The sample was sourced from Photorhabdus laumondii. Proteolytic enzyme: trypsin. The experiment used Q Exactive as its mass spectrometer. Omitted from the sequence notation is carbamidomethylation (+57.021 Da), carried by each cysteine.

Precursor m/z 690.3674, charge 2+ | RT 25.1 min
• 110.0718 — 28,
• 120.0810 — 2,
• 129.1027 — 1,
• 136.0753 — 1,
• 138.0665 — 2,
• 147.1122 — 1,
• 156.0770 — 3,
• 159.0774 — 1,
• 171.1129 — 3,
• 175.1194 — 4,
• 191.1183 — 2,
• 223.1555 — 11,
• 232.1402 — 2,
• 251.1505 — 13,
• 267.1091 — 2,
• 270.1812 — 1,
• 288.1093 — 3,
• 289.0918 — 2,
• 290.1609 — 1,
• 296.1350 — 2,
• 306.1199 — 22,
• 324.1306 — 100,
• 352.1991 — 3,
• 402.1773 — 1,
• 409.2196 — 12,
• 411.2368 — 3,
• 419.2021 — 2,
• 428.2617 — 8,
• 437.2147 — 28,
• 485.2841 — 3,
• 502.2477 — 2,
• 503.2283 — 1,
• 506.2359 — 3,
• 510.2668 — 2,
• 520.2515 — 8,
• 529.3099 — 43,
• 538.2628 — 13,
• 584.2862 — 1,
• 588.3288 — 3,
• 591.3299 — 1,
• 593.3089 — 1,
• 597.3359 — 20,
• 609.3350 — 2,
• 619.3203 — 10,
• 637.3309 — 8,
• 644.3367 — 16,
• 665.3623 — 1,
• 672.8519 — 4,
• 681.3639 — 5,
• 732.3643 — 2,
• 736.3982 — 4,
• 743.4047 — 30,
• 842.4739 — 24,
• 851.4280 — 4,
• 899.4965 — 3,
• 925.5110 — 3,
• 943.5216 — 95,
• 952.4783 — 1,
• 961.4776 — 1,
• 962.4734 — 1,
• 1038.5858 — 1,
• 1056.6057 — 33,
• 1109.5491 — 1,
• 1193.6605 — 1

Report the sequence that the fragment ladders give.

Neutral precursor mass: 1378.720 Da, from m/z 690.3674 at charge 2+.

The y ions, taken from the C-terminus, build up from water plus a proton (19.018):
y1 175.1194: +156.1016 = R
y2 232.1402: +57.0208 = G
y4 428.2617: +196.1215 = a gap consistent with P + V
y5 529.3099: +101.0482 = T
y6 644.3367: +115.0268 = D
y7 743.4047: +99.0680 = V
y8 842.4739: +99.0692 = V
y9 943.5216: +101.0477 = T
y10 1056.6057: +113.0841 = L/I
y11 1193.6605: +137.0548 = H
Gap from the last y ion to MH+: 186.07 = a gap consistent with W, or A + D, or E + G

b series from the N-terminal end, starting value H+ (1.007):
b? 324.1306: +323.1233 = a gap consistent with H + W
b? 437.2147: +113.0841 = L/I
b? 538.2628: +101.0481 = T
b? 637.3309: +99.0681 = V
b? 736.3982: +99.0673 = V
b? 851.4280: +115.0298 = D
b? 952.4783: +101.0503 = T

From these steps alone: [186.07]HLTVVDT[196.1215]GR. Any L could be I.

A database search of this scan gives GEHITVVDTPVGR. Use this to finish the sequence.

186.07 Da is GE, whose residues add up to 186.064.
196.1215 Da is PV, whose residues add up to 196.121.
Total: 1378.720 Da calculated, 1378.720 Da from the precursor.

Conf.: 99%
Fragment ions: Imm-H = 110.0718, a2 = 159.0774, y1 = 175.1194, int. HI-CO = 223.1555, y2 = 232.1402, int. HI = 251.1505, int. EH = 267.1091, a3 = 296.1350, b3-H2O = 306.1199, b3 = 324.1306, int. HIT = 352.1991, a4 = 409.2196, y4-NH3 = 411.2368, b4-H2O = 419.2021, y4 = 428.2617, b4 = 437.2147, a5 = 510.2668, b5-H2O = 520.2515, y5 = 529.3099, b5 = 538.2628, y11-H2O++ = 588.3288, y11++ = 597.3359, a6 = 609.3350, b6-H2O = 619.3203, b6 = 637.3309, y6 = 644.3367, precursor-H2O++ = 681.3639, b7 = 736.3982, y7 = 743.4047, y8 = 842.4739, b8 = 851.4280, y9-H2O = 925.5110, y9 = 943.5216, b9 = 952.4783, y10-H2O = 1038.5858, y10 = 1056.6057, y11 = 1193.6605